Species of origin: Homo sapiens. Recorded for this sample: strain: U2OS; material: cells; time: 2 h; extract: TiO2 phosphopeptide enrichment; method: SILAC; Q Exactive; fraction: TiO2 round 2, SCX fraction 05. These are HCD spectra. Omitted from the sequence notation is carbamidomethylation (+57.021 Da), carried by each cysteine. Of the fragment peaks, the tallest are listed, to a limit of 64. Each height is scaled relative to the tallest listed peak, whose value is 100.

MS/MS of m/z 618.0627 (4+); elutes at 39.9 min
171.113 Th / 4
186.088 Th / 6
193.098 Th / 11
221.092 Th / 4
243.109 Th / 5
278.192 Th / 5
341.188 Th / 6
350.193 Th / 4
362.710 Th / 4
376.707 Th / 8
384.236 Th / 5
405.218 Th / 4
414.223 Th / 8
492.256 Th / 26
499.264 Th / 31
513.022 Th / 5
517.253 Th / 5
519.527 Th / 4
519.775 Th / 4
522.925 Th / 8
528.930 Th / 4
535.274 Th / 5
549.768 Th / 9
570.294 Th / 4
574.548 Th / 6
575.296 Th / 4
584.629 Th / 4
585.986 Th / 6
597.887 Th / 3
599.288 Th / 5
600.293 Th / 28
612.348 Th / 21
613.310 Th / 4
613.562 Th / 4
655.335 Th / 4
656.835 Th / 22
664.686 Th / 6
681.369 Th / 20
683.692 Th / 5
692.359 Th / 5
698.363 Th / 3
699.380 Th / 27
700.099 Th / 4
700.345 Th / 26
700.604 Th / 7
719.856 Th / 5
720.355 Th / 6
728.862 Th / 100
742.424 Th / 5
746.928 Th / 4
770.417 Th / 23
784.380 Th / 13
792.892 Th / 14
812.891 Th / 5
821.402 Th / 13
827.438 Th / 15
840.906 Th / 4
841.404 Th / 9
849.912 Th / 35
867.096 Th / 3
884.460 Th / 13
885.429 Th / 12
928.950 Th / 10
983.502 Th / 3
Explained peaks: 384.236 (b3 +RVQ) | 499.264 (b4 +D) | 612.348 (b5 +L) | 699.380 (b6 +S) | 350.193 (b6++) | 770.417 (b7 +A) | 827.438 (b8 +G) | 414.223 (b8++) | 884.460 (b9 +G) | 535.274 (b11++ +QG) | 720.355 (y14-H2O++) | 784.380 (y15-H2O++) | 812.891 (y16-H2O++) | 841.404 (y17-H2O++) | 681.369 (b6-H2O) | 341.188 (b6-H2O++) | 376.707 (b7-H2O++) | 405.218 (b8-H2O++) | 742.424 (a7) | 613.562 (precursor-H2O++++) | 186.088 (internal AGG) | 243.109 (internal GGQ)
Putative peptide: RVQDLSAGGQGSLTDSGPERRPEG [high, 90%]
Modified residues: none
Elemental formula: C99H165N35O39
Error: +8.6 ppm
Bonds covered: 8 of 23
Observed mass: 2468.222 Da